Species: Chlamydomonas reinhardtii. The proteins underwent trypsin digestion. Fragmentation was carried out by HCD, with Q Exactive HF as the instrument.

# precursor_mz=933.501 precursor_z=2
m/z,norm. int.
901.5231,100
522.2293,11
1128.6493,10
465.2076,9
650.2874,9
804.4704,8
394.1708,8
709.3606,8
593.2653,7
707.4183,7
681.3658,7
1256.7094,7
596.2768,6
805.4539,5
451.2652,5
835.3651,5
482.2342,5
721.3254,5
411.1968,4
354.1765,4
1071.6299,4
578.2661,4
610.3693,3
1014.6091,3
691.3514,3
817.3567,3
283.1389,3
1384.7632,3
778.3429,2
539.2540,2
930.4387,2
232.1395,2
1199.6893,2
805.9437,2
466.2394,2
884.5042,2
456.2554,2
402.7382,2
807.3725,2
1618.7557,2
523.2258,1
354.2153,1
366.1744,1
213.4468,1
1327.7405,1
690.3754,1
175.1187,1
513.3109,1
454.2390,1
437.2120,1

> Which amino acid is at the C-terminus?
Arginine [R].

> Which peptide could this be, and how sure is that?
QGAPGAGAGAGGLPPPPPLAGR
ID confidence: 99%
Next best: none

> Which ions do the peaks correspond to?
y9 (901.5231); b7-17 (522.2293); y12 (1128.6493); b6-17 (465.2076); b9-17 (650.2874); y8 (804.4704); b5-17 (394.1708); b8-17 (593.2653); y7 (707.4183); y14 (1256.7094); b12-17 (835.3651); b6 (482.2342); b10-17 (721.3254); b5 (411.1968); b4 (354.1765); y11 (1071.6299); y6 (610.3693); y10 (1014.6091); internal GAPG (283.1389); y16 (1384.7632); b11-17 (778.3429); b7 (539.2540); y2 (232.1395); y13 (1199.6893); y9-17 (884.5042); y15 (1327.7405); y1 (175.1187); y5 (513.3109); a6 (454.2390)

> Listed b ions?
b4, b5, b6 and b7.

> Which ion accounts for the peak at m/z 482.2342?
The peak at m/z 482.2342 is assigned to b6, which represents the first 6 residues (QGAPGA), charge 1+.

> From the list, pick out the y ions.
y1, y2, y5, y6, y7, y8, y9, y10, y11, y12, y13, y14, y15 and y16.

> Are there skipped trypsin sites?
No, none.